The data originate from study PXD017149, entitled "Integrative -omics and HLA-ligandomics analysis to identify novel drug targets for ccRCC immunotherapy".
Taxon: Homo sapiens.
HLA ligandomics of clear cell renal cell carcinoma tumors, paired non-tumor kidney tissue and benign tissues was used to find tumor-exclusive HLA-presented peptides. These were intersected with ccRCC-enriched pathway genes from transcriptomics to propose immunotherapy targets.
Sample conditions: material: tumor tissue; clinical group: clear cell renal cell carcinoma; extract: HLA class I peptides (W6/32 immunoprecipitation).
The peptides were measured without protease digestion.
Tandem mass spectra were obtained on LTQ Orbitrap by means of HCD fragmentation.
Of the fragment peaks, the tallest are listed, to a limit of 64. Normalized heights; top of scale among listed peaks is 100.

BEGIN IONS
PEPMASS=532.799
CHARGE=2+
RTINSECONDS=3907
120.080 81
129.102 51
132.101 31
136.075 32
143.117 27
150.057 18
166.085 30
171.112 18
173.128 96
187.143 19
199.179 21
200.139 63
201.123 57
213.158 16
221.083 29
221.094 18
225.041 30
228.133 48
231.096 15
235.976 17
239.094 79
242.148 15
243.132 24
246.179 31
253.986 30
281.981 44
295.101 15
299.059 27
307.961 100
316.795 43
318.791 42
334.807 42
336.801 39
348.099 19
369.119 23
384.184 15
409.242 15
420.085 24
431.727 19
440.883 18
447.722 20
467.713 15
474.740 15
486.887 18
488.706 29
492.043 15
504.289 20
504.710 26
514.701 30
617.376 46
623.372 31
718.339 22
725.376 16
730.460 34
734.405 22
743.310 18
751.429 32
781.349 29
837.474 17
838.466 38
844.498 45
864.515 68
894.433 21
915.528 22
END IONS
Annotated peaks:
150.057  y1 +M
221.094  y2 +A
504.289  b4
617.376  b5 +I
730.460  b6 +I
844.498  b7 +N
915.528  b8 +A
120.080  immonium F
Proposed peptide: SRFLIINAM
How sure: high
Modified residues: none
Elemental formula: C48H81N13O12S
Calculated mass: 1063.5848 Da
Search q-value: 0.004
Taxon: Homo sapiens
Neutral mass: 1063.583 Da
Probable second peptide in the scan: SLLQTLYKV, charge 2, m/z 532.82; its peaks: b2 201.123, y2 246.179, y3 409.242, y5 623.372, y6 751.429, y7 864.515